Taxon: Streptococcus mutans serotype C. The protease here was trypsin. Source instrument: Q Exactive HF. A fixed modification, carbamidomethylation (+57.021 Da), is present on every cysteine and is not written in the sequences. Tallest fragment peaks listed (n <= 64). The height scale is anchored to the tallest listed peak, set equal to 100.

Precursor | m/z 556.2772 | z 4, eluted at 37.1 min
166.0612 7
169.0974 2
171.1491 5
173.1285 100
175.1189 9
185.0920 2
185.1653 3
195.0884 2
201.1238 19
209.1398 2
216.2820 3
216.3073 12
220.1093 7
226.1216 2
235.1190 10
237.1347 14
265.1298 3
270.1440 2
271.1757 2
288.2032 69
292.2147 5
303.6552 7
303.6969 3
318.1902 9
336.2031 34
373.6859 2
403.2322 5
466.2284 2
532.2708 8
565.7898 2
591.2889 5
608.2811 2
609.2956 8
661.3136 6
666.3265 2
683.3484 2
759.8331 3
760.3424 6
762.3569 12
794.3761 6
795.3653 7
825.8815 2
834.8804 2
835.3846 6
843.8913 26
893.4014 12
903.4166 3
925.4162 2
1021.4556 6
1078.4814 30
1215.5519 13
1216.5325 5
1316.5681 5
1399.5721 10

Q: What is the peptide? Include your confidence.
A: SLVVHPATTTHGQMTEEDLR - confident

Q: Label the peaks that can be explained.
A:
internal-PA: 169.10
a_2: 173.13
y_1: 175.12
internal-HG: 195.09
b_2: 201.12
internal-VH-CO: 209.14
internal-HP: 235.12
internal-VH: 237.13
internal-PAT: 270.14
y_2-NH3: 271.18
y_2: 288.20
internal-VVH: 336.20
y_3: 403.23
y_4: 532.27
y_10²⁺: 608.28
internal-PATTTH: 609.30
y_5: 661.31
y_13²⁺: 759.83
y_6: 762.36
y_14²⁺: 795.37
y_15-H2O²⁺: 834.88
y_15-NH3²⁺: 835.38
y_15²⁺: 843.89
y_7: 893.40
y_16-H2O²⁺: 903.42
y_8: 1021.46
y_9: 1078.48
y_10: 1215.55
y_11: 1316.57

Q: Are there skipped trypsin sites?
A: No missed cleavages.

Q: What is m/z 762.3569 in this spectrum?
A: m/z 762.3569 represents y_6, namely the last 6 residues (TEEDLR), charge 1+.

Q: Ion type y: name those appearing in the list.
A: y1, y2, y3, y4, y5, y6, y7, y8, y9, y10, y11, y13, y14 and y15.